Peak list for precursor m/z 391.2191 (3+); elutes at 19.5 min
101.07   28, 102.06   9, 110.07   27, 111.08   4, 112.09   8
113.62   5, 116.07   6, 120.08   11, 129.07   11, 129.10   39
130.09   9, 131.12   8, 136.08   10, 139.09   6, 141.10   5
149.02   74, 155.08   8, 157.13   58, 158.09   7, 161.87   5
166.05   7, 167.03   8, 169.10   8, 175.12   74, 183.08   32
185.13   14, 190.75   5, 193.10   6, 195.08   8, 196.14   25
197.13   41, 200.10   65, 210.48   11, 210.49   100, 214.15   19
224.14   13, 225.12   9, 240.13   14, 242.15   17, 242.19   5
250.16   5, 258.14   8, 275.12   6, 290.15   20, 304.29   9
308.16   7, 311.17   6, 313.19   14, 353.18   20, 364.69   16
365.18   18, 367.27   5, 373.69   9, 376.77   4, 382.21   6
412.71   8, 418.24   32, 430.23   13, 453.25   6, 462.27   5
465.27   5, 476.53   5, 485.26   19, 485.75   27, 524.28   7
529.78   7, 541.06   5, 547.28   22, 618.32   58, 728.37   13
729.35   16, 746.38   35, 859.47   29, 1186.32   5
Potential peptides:
1. LAQLQAEKDR 99%
Molecular formula: C49H86N16O17; Calculated mass: 1170.6357 Da; Backbone bonds with an ion: 9 of 9; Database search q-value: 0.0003; Stretches of unproven order: none
Peak annotations: [(175.12, "y(1)+ +R"), (290.15, "y(2)+ +D"), (418.24, "y(3)+ +K"), (547.28, "y(4)+ +E"), (618.32, "y(5)+ +A"), (746.38, "y(6)+ +Q"), (373.69, "y(6)++"), (859.47, "y(7)+ +L"), (430.23, "y(7)++"), (529.78, "y(9)++ +AQ"), (185.13, "b(2)+ +LA"), (313.19, "b(3)+ +Q"), (158.09, "y(1)-NH3+"), (728.37, "y(6)-H2O+"), (729.35, "y(6)-NH3+"), (364.69, "y(6)-H2O++"), (365.18, "y(6)-NH3++"), (485.26, "y(8)-H2O++"), (485.75, "y(8)-NH3++"), (157.13, "a(2)+"), (101.07, "immonium Q"), (102.06, "immonium E"), (112.09, "immonium R-NH3")]

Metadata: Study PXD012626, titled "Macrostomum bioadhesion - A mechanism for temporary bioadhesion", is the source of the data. Sampled organism(s): Macrostomum lignano. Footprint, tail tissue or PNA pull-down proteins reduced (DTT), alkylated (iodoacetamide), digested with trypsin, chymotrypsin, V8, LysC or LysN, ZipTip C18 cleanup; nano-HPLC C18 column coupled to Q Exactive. Conditions of this sample: strain: DV1. Digestion of the proteins employed trypsin. Setup: Q Exactive, HCD.